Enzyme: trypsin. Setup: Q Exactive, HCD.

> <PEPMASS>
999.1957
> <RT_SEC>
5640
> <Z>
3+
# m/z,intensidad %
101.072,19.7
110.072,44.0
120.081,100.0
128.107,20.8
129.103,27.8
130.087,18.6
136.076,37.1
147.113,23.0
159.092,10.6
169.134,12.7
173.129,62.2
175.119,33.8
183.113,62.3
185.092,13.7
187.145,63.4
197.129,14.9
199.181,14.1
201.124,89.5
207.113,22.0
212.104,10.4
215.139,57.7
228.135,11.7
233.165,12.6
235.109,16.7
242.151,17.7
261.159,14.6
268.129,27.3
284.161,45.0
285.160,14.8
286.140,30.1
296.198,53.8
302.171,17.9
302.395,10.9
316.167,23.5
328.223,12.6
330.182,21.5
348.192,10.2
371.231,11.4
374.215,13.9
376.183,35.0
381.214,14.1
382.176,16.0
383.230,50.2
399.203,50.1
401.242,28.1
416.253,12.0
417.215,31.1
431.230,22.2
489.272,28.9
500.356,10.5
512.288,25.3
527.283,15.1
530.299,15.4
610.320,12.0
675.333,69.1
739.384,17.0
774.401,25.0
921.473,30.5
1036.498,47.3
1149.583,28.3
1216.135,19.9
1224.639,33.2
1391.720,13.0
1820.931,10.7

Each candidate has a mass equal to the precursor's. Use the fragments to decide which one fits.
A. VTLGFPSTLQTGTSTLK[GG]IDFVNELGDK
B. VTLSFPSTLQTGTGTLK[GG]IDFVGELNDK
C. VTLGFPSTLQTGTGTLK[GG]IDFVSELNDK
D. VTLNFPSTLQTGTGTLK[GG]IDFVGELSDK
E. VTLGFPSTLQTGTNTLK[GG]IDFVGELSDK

B, VTLSFPSTLQTGTGTLK[GG]IDFVGELNDK.

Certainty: secure
Peaks accounted for: {"120.081": "imm. F", "201.124": "b2", "675.333": "y6", "187.145": "TL-CO internal", "183.113": "b2-H2O", "173.129": "a2", "215.139": "TL internal", "296.198": "b3-H2O", "383.230": "b4-H2O", "1036.498": "y9", "284.161": "TLS-H2O internal", "376.183": "y3", "1224.639": "y22++", "921.473": "y8", "286.140": "PST internal", "489.272": "y4", "1149.583": "y10", "401.242": "b4", "129.103": "y1-H2O", "268.129": "PST-H2O internal", "774.401": "y7", "147.113": "y1", "207.113": "SF-CO internal", "330.182": "LSF-H2O internal", "1216.135": "y22-NH3++", "101.072": "imm. Q", "130.087": "y1-NH3", "302.171": "TLS internal", "242.151": "LQ internal", "235.109": "SF internal", "530.299": "b5-H2O", "527.283": "PSTLQ internal", "197.129": "TL-H2O internal", "185.092": "PS internal", "1391.720": "y11", "228.135": "LN internal", "1820.931": "y16", "348.192": "LSF internal"}